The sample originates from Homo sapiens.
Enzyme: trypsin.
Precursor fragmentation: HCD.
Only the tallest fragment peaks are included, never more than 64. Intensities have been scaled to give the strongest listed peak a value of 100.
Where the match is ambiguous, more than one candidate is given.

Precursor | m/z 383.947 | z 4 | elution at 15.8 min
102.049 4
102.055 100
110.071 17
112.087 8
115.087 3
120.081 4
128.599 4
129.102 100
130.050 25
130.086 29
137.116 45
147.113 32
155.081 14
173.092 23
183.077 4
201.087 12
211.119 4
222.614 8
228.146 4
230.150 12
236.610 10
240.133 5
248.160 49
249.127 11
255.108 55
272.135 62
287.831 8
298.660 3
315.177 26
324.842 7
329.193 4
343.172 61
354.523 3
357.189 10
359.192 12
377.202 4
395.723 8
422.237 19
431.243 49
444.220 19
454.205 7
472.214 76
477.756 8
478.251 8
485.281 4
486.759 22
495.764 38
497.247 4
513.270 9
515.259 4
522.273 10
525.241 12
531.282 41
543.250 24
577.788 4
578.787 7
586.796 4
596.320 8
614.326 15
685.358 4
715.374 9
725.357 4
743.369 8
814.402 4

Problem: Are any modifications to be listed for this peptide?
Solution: No, there is none to report.

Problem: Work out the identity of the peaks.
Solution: 147.113: y1 +K | 248.160: y2 +T | 377.202: y3 +E | 395.723: y6^2 +REK | 431.243: y7^2 +A | 287.831: y7^3 | 495.764: y8^2 +E | 531.282: y9^2 +A | 354.523: y9^3 | 272.135: b2 +DR | 343.172: b3 +A | 472.214: b4 +E | 236.610: b4^2 | 543.250: b5 +A | 578.787: b10^2 | 129.102: y1-H2O | 130.086: y1-NH3 | 230.150: y2-H2O | 359.192: y3-H2O | 422.237: y7-H2O^2 | 486.759: y8-H2O^2 | 522.273: y9-H2O^2 | 586.796: y10-H2O^2 | 255.108: b2-NH3 | 454.205: b4-H2O | 525.241: b5-H2O | 315.177: a3 | 444.220: a4 | 515.259: a5 | 173.092: int. AE-CO | 183.077: int. AE-H2O | 201.087: int. AE | 228.146: int. RA | 357.189: int. RAE | 485.281: int. AREK | 102.055: immonium E | 112.087: immonium R-NH3

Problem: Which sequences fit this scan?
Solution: DRAEAEAREKETK
Estimated confidence: 99%